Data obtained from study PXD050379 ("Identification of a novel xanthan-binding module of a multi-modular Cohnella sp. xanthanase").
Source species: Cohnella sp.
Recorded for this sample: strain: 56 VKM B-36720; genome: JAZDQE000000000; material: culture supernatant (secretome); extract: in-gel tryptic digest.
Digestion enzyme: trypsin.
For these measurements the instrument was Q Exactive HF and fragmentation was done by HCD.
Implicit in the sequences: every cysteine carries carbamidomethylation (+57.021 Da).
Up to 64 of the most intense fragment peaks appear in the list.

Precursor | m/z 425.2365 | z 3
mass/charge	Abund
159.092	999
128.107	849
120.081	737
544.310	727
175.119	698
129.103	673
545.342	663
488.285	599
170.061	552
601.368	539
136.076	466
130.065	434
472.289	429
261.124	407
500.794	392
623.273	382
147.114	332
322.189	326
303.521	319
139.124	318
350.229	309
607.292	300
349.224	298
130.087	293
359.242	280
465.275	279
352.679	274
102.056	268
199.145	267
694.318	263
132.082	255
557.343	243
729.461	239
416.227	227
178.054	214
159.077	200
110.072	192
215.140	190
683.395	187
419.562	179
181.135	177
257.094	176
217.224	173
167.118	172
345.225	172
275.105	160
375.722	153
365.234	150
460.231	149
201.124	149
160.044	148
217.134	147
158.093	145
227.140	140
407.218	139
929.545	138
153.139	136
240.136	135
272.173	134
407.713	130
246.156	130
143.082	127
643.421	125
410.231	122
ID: WSAAEKLELAR 99%
Modifications: none; Formula: C57H92N16O17; Theoretical neutral mass: 1272.6826 Da; Backbone bonds with an ion: 9 of 10; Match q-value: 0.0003
Ion assignments: y1 +R at 175.119 | y2 +A at 246.156 | y3 +L at 359.242 | y4 +E at 488.285 | y5 +L at 601.368 | y6 +K at 729.461 | y6^2 at 365.234 | y8 +AE at 929.545 | y8^2 at 465.275 | y9^2 +A at 500.794 | y10^2 +S at 544.310 | y1-NH3 at 158.093 | prec-NH3^3 at 419.562 | imm. E at 102.056 | imm. W at 159.092